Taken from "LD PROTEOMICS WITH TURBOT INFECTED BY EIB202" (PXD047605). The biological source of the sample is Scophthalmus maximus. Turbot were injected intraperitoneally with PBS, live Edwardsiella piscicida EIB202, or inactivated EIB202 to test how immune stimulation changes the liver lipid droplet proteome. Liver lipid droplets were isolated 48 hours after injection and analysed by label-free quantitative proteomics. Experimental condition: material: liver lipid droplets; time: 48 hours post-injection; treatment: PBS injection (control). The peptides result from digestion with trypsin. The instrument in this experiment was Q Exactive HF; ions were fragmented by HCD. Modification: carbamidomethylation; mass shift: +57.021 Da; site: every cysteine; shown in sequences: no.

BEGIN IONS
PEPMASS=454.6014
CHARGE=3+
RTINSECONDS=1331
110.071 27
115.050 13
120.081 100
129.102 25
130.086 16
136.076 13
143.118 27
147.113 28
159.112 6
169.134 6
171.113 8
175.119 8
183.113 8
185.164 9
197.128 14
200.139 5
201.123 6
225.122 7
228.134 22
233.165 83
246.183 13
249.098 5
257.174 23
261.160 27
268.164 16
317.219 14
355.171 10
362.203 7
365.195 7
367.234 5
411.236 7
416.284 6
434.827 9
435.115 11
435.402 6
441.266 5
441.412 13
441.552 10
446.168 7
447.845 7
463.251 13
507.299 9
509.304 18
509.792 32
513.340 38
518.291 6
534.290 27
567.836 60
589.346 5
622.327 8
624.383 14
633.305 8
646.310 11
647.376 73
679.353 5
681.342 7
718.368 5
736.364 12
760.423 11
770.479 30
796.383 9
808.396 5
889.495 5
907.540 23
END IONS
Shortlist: {"GGIVQHGSIPVAVK": "99%"}
Modifications: none
Formula: C61H104N18O17
Calculated mass: 1360.7827 Da
Matched intensity: 43%
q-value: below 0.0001
Precursor neutral mass: 1360.782 Da
Stretches of unproven order: V4-Q5, G7-S8
Fragment ions: 110.071 = immonium H; 115.050 = b2; 129.102 = y1-H2O; 130.086 = y1-NH3; 147.113 = y1; 159.112 = y3(2+); 200.139 = a3; 228.134 = b3; 246.183 = y2; 257.174 = y5(2+); 268.164 = internal PVA; 317.219 = y3; 365.195 = internal VQH; 367.234 = internal PVAV; 416.284 = y4; 509.304 = y10-H2O(2+); 509.792 = y10-NH3(2+); 513.340 = y5; 567.836 = y11(2+); 624.383 = y12(2+); 718.368 = b8-H2O; 736.364 = b8; 770.479 = y8; 907.540 = y9
Probably co-isolated: FIIATNTK [z=2] - 261.160 = b2; 362.203 = y3; 463.251 = y4; 534.290 = y5; 647.376 = y6